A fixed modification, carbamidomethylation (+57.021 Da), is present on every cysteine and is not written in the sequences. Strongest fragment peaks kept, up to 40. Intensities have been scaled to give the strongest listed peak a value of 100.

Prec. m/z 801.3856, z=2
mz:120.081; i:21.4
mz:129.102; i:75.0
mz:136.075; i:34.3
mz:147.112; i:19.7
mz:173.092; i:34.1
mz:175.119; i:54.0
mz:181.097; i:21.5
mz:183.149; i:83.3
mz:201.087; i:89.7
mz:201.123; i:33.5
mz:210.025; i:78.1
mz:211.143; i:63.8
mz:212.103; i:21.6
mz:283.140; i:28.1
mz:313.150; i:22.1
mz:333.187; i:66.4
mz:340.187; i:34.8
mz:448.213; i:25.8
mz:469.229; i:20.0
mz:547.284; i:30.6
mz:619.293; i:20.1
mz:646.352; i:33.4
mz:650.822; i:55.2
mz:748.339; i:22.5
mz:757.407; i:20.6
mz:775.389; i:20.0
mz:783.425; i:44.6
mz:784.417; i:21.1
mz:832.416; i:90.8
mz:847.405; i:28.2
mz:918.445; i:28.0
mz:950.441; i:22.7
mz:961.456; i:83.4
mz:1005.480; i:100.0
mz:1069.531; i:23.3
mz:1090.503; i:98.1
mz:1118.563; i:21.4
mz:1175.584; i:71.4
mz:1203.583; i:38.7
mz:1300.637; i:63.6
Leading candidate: AETPLEEGEVVDASR 0.99
Theoretical neutral mass: 1600.7580 Da
Share of listed intensity explained: 56%
Organism: Phaeodactylum tricornutum
Measured neutral mass: 1600.757 Da
Residues the ladder does not order: A1-E2, A13-S14
Assigned peaks: 175.119 y1+, 333.187 y3+, 448.213 y4+, 547.284 y5+, 646.352 y6+, 775.389 y7+, 832.416 y8+, 961.456 y9+, 1090.503 y10+, 1203.583 y11+, 1300.637 y12+, 650.822 y12++, 201.087 b2+, 173.092 a2+, 183.149 internal PL-CO, 211.143 internal PL, 340.187 internal PLE, 469.229 internal PLEE

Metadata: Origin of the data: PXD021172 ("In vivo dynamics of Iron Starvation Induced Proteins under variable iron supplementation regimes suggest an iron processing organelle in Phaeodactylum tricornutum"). Sample source (organism): Phaeodactylum tricornutum. The sample: material: cells. The peptides come from proteins digested with trypsin. Recorded on Q Exactive Plus.